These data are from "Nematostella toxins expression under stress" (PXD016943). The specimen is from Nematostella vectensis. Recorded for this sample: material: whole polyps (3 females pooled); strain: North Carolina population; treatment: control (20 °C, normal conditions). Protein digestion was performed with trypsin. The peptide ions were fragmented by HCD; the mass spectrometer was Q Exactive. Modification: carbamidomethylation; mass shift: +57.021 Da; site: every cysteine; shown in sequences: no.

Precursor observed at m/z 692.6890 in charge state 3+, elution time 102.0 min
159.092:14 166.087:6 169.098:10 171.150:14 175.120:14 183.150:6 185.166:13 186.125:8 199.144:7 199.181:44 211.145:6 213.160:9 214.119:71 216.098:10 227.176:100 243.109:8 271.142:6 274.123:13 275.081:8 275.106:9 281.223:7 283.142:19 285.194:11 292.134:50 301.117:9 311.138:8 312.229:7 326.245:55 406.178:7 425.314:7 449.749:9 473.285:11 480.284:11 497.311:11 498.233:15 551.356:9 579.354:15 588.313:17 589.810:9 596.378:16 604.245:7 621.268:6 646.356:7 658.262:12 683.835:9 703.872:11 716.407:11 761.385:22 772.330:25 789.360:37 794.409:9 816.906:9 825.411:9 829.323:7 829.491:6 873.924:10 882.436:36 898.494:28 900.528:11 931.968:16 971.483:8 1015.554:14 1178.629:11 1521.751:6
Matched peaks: 175.120 (y1), 473.285 (y4), 588.313 (y5), 716.407 (y6), 829.491 (y7), 900.528 (y8), 1015.554 (y9), 1178.629 (y10), 589.810 (y10++), 646.356 (y11++), 703.872 (y12++), 1521.751 (y13), 761.385 (y13++), 825.411 (y14++), 882.436 (y15++), 931.968 (y16++), 214.119 (b3), 816.906 (y14-NH3++), 873.924 (y15-NH3++), 186.125 (a3), 301.117 (internal DNA)
Hits: {"GGVVNQDDLYDALKDNAIR": "confident, 99%"}
Molecular formula: C88H142N26O32 | Calculated monoisotopic mass: 2075.0283 Da | Mass error: +8.1 ppm | From protein: Glyoxylate reductase/hydroxypyruvate reductase (NEMVEDRAFT_v1g159915, A7RL06) | Species: Nematostella vectensis | Residues the ladder does not order: G1-V3, N16-I18